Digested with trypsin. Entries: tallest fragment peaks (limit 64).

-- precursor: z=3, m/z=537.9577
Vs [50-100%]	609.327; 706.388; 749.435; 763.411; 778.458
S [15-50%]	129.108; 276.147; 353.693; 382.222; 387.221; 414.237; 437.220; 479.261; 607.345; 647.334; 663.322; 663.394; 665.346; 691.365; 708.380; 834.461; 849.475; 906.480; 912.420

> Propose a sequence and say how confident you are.
1) WLHIDIAGPAYVEK: high

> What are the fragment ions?
y2: 276.147
y6^2+: 353.693
b3: 437.220
LHID internal: 479.261
y5: 609.327
b5-H2O: 647.334
b5: 665.346
y6: 706.388
y7: 763.411
b6: 778.458
y8: 834.461
b7: 849.475
b8: 906.480

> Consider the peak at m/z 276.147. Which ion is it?
The signal at m/z 276.147 corresponds to y2, namely the last 2 residues (EK), charge 1+.